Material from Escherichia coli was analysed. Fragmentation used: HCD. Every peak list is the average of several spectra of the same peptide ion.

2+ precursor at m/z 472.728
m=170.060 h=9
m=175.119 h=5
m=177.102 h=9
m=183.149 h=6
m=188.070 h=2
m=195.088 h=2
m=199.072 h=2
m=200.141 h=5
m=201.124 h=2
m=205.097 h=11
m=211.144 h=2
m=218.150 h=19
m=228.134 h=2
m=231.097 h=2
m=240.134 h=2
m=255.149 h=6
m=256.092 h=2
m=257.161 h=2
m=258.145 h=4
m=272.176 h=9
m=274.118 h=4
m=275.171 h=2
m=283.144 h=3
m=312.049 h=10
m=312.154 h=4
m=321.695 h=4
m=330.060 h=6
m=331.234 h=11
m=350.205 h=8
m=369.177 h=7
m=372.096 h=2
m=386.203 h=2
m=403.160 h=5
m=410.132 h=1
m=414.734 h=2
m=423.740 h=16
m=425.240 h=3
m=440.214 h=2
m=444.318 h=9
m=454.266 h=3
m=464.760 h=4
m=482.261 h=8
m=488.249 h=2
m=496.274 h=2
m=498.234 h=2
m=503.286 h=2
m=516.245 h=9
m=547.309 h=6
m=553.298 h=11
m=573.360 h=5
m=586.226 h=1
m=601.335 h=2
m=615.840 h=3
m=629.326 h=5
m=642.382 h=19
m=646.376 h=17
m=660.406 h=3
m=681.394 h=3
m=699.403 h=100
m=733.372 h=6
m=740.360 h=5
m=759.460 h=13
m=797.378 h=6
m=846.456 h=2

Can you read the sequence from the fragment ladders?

For precursor m/z 472.728 and charge 2+: neutral mass 943.441 Da.

y ladder from the C-terminus, baseline water + proton = 19.018:
y2 218.150: +199.132 = a mass that would fit A + K
y3 331.234: +113.084 = L/I
y4 444.318: +113.084 = L/I
y5 573.360: +129.042 = E
y6 740.360: +167.000 = S(+79.97)
y7 797.378: +57.018 = G
Gap from the last y ion to MH+: 147.07 = F

b ions read from the N-terminal end; the starting point is a proton (1.007):
b2 205.097: +204.090 = a mass that would fit F + G
b3 372.096: +166.999 = S(+79.97)

So far the sequence reads FGS(+79.97)ELL(199.132 Da), with masses in place of the unread parts. L stands for leucine or isoleucine, which have the same mass.

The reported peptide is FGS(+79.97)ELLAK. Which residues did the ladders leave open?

199.132 Da is AK, whose residues add up to 199.132.
Calculated mass 943.442 Da; observed 943.441 Da.

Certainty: high
Assigned peaks: 177.102 (a2) | 200.141 (y2-18) | 201.124 (y2-17) | 205.097 (b2) | 218.150 (y2) | 274.118 (b3-98) | 321.695 (y6-98^2) | 331.234 (y3) | 350.205 (y7-98^2) | 372.096 (b3) | 403.160 (b4-98) | 410.132 (S(+79.97)EL internal) | 423.740 (prec-98^2) | 444.318 (y4) | 516.245 (b5-98) | 573.360 (y5) | 629.326 (b6-98) | 642.382 (y6-98) | 699.403 (y7-98) | 740.360 (y6) | 797.378 (y7)